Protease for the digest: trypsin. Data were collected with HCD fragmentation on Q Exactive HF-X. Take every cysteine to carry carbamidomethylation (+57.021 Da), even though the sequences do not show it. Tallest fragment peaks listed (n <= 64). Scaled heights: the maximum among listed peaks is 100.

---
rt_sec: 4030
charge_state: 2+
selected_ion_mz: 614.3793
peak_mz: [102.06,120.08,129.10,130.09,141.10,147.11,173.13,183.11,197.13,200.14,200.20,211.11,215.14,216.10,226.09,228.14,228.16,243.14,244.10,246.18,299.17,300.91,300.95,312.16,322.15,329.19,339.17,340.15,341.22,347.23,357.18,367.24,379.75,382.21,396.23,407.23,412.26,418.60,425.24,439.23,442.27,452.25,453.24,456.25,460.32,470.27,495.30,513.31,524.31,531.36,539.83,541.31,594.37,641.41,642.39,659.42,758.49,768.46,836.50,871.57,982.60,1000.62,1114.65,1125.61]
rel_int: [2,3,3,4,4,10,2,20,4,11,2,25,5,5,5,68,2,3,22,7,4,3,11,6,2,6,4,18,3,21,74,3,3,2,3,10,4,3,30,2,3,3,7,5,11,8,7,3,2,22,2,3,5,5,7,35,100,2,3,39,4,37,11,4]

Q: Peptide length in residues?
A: Residues: 11.

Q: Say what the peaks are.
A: 102.06: E immonium | 129.10: y1-H2O | 130.09: y1-NH3 | 147.11: y1 | 197.13: internal LT-H2O | 200.14: a2 | 211.11: b2-NH3 | 215.14: internal LT | 216.10: internal NE-CO | 226.09: internal NE-H2O | 228.14: b2 | 243.14: internal EI | 244.10: internal NE | 246.18: y2 | 299.17: internal VQA | 329.19: a3 | 339.17: b3-H2O | 340.15: b3-NH3 | 341.22: internal IVQ | 347.23: y3 | 357.18: b3 | 379.75: y7^2 | 412.26: internal IVQA | 442.27: a4 | 452.25: b4-H2O | 453.24: b4-NH3 | 456.25: internal NEIV | 460.32: y4 | 470.27: b4 | 531.36: y5 | 641.41: y6-H2O | 642.39: y6-NH3 | 659.42: y6 | 758.49: y7 | 871.57: y8 | 982.60: y9-H2O | 1000.62: y9 | 1114.65: y10

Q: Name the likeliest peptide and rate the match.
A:
1. LNEIVQALTVK [very strong, 99%]

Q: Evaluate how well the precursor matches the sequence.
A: A theoretical m/z of 614.3690 puts the error at +16.8 ppm.

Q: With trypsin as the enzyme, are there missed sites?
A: Zero.

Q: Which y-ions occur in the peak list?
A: y1, y2, y3, y4, y5, y6, y7, y8, y9 and y10.

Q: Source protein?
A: Chaperone protein DnaK (dnaK, A0AAW8R8X6, Carnobacterium divergens), residues 562 to 572 (not unique: other genes encoding it, 1).